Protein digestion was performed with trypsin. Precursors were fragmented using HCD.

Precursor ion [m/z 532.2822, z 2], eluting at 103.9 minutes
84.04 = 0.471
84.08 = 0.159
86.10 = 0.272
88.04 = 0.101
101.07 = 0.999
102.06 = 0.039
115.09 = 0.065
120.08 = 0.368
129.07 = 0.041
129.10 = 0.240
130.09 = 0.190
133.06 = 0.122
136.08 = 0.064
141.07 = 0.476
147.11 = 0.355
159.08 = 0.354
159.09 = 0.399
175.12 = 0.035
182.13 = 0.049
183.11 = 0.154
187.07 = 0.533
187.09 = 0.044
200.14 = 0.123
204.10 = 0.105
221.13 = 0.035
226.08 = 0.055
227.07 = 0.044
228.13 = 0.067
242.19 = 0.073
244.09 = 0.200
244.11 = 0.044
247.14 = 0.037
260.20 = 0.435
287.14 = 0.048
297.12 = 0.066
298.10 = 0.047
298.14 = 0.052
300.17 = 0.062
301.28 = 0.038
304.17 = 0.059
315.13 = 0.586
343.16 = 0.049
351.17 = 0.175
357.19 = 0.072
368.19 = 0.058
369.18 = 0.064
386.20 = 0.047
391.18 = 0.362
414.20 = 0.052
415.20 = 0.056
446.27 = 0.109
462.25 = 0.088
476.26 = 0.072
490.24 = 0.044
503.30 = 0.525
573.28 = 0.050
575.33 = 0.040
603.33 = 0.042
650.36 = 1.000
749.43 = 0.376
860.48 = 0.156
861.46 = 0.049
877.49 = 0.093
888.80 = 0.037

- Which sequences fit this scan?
  ADQVFGWLK
Confidence in the match: 99%

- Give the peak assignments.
  84.04 immonium Q-NH3; 84.08 immonium K-NH3; 86.10 immonium L/I; 88.04 immonium D; 101.07 immonium Q; 120.08 immonium F; 129.10 y1-H2O; 130.09 y1-NH3; 147.11 y1; 159.08 a2; 159.09 immonium W; 187.07 b2; 200.14 int. QV-CO; 228.13 int. QV; 242.19 y2-H2O; 244.09 int. DQ; 247.14 int. VF; 260.20 y2; 287.14 a3; 297.12 b3-H2O; 298.10 b3-NH3; 300.17 int. WL; 304.17 int. VFG; 315.13 b3; 343.16 int. DQV; 357.19 int. GWL; 386.20 a4; 391.18 int. FGW; 414.20 b4; 446.27 y3; 490.24 int. VFGW; 503.30 y4; 650.36 y5; 749.43 y6; 877.49 y7

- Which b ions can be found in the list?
  b2, b3 and b4.